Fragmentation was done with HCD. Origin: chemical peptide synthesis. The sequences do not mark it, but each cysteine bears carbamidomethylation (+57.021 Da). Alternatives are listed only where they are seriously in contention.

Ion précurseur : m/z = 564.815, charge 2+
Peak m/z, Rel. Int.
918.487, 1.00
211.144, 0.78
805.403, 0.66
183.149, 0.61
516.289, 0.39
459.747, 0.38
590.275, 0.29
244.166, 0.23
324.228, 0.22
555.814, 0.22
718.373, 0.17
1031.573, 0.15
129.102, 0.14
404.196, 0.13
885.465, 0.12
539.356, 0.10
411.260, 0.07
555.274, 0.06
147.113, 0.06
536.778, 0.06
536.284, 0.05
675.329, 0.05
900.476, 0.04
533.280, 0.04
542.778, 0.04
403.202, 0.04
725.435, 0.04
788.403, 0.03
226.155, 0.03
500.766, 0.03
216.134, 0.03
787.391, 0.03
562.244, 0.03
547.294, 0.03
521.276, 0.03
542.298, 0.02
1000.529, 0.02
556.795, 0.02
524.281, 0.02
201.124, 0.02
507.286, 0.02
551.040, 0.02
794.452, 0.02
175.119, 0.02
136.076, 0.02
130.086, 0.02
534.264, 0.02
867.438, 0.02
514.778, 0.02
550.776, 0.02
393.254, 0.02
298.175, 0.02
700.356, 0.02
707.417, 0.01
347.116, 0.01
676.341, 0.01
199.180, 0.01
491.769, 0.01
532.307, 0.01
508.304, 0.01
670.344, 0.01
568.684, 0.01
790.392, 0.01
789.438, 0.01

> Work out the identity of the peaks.
918.487 y(7) | 211.144 b(2) | 805.403 y(6) | 183.149 a(2) | 516.289 y(8)^2 | 459.747 y(7)^2 | 590.275 y(4) | 244.166 y(2) | 324.228 b(3) | 555.814 parent-H2O^2 | 718.373 y(5) | 1031.573 y(8) | 129.102 y(1)-H2O | 404.196 y(3) | 885.465 b(7) | 539.356 b(5) | 411.260 b(4) | 147.113 y(1) | 900.476 y(7)-H2O | 403.202 y(6)^2 | 725.435 b(6) | 226.155 y(2)-H2O | 216.134 int(SK) | 787.391 y(6)-H2O | 562.244 int(SKWC) | 201.124 int(LS) | 507.286 y(8)-H2O^2 | 130.086 y(1)-NH3 | 393.254 b(4)-H2O | 347.116 int(WC)

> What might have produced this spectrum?
PLLSKWCPK (prob. 0.99)

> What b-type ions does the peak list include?
b2, b3, b4, b5, b6 and b7.

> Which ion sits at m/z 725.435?
m/z 725.435 = b(6); the first 6 residues (PLLSKW), charge 1+.

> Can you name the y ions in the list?
y1, y2, y3, y4, y5, y6, y7 and y8.